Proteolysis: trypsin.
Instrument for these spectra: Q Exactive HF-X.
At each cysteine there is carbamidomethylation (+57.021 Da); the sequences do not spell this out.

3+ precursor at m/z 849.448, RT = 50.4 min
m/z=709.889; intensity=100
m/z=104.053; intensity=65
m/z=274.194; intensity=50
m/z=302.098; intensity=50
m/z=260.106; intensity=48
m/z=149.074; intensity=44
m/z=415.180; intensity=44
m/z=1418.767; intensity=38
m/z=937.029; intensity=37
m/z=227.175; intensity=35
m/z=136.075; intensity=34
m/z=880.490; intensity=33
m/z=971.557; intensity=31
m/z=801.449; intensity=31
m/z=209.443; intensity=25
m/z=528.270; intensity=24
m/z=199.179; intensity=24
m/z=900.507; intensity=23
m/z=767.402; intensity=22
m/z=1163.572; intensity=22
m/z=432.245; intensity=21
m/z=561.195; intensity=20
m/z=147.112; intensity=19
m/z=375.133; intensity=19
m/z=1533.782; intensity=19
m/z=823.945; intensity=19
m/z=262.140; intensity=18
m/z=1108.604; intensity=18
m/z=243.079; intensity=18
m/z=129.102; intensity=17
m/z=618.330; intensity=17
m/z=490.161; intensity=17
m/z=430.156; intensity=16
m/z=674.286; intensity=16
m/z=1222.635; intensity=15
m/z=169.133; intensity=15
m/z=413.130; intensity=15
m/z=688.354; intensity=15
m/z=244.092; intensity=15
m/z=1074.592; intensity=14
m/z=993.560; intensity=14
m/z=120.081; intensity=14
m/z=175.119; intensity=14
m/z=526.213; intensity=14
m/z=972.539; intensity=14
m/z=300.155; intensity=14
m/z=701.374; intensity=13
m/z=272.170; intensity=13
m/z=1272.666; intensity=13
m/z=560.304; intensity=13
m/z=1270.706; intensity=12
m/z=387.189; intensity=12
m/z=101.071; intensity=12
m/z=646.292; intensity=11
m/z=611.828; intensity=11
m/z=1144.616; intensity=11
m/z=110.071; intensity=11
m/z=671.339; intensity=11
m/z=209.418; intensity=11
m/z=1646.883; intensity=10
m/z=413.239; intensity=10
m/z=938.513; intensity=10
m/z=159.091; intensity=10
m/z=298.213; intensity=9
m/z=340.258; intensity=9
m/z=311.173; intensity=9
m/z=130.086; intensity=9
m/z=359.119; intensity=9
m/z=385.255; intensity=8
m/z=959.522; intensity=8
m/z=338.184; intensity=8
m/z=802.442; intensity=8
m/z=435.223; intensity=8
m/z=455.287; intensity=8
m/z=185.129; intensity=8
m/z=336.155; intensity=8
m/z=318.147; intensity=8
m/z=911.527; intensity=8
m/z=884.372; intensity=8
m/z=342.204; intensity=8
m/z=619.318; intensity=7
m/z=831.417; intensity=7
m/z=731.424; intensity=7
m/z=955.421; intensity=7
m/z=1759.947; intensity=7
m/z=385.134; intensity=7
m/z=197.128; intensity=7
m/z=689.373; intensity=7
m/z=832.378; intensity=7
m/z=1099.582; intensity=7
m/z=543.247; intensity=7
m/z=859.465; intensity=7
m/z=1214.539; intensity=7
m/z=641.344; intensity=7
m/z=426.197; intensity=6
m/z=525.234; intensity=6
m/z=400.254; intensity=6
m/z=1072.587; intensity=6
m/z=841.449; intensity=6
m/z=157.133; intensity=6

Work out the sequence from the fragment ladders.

At charge 3+, a precursor m/z of 849.448 gives a neutral mass of 2545.322 Da.

y series, reading in from the C-terminus, initial value water plus a proton (19.018):
y1 147.112: +128.094 = K
y2 262.140: +115.028 = D
y4 432.245: +170.105 = perhaps A + V, or G + L/I (order unknown)
y5 560.304: +128.059 = Q
y6 688.354: +128.050 = Q
y7 801.449: +113.095 = L/I
y8 900.507: +99.058 = V
y9 971.557: +71.050 = A
y10 1108.604: +137.047 = H
y11 1222.635: +114.031 = N
y13 1418.767: +196.132 = perhaps P + V (order unknown)
y14 1533.782: +115.015 = D
y15 1646.883: +113.101 = L/I
Subtracting the last y ion from MH+: 899.45 = a stretch that the mass alone does not identify

For the b series, read from the N-terminus and start from a proton (1.007):
b2 260.106: +259.099 = perhaps C(+57.02) + V, or M + Q (order unknown)
b3 375.133: +115.027 = D
b4 490.161: +115.028 = D
b5 561.195: +71.034 = A
b6 674.286: +113.091 = L/I

Joining the ladders at b 674.286 and y 1646.883: 226.17 = perhaps L/I + L/I

That gives (259.099 Da)DDAL(226.17 Da)LD(196.132 Da)NHAVLQQ(170.105 Da)DK; these steps do not settle the rest. Each L may be isoleucine.

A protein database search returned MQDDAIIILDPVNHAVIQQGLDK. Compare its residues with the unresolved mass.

259.099: MQ, 259.099 by calculation
226.17: II, 226.168 by calculation
196.132: PV, 196.121 by calculation
170.105: GL, 170.106 by calculation
Total: 2545.321 Da calculated, 2545.322 Da from the precursor.

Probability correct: 0.99
Peak annotations: y_13++ = 709.89, imm. M = 104.05, internal DDA = 302.10, b_2 = 260.11, internal DDAI = 415.18, y_13 = 1418.77, y_17++ = 937.03, internal II = 227.18, y_16++ = 880.49, y_9 = 971.56, y_7 = 801.45, internal II-CO = 199.18, y_8 = 900.51, y_14++ = 767.40, y_4 = 432.25, b_5 = 561.20, y_1 = 147.11, b_3 = 375.13, y_14 = 1533.78, y_15++ = 823.95, y_2 = 262.14, y_10 = 1108.60, b_2-NH3 = 243.08, y_1-H2O = 129.10, internal PVNHAV = 618.33, b_4 = 490.16, internal QDDA = 430.16, b_6 = 674.29, y_11 = 1222.64, internal PV-CO = 169.13, y_6 = 688.35, internal QD = 244.09, y_18++ = 993.56, internal DAI = 300.16, y_13-NH3++ = 701.37, y_5 = 560.30, imm. Q = 101.07, y_11++ = 611.83, imm. H = 110.07, y_6-NH3 = 671.34, y_15 = 1646.88, internal DAII = 413.24, internal AII = 298.21, internal III = 340.26, internal PVN = 311.17, y_1-NH3 = 130.09, internal QDD = 359.12, internal IILD = 455.29, internal AI = 185.13, internal ILD = 342.20, y_16 = 1759.95, internal PV = 197.13, internal DPVN = 426.20, internal AI-CO = 157.13